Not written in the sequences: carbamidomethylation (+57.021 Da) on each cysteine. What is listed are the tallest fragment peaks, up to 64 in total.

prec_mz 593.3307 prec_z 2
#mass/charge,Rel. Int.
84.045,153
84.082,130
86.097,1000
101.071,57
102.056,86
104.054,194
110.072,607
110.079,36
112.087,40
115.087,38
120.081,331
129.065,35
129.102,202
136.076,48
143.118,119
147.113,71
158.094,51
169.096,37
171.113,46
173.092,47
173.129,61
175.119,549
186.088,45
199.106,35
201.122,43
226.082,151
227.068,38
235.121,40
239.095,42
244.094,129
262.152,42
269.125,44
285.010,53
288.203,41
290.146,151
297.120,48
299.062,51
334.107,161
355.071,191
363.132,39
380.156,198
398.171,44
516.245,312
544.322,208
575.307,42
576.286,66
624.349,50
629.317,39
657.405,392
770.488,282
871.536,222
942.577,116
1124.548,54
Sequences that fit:
#1 ENATIINAALR (prob. 0.99)
Elemental formula: C50H88N16O17
Monoisotopic mass: 1184.6513 Da
Precursor error: -3.8 ppm
Backbone bonds with an ion: 7 of 10
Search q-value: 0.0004
Neutral mass: 1184.647 Da
Order not shown by the fragments: E1-N2, N7-A9
Matched peaks:
- immonium L/I, 86.097
- y1, 175.119
- y6, 657.405
- y7, 770.488
- y8, 871.536
- y5, 544.322
- immonium E-H2O, 84.045
- b2-H2O, 226.082
- b2, 244.094
- y9, 942.577
- a1, 102.056
- y1-NH3, 158.094
- b3-H2O, 297.120
- AT internal, 173.092
- NA internal, 186.088
- b4-H2O, 398.171
- y2, 288.203
- immonium R-NH3, 112.087
- b2-NH3, 227.068

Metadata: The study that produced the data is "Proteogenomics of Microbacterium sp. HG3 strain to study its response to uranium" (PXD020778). The sample was sourced from Microbacterium sp. Digestion of the proteins employed trypsin. The peptides were measured on Q Exactive HF.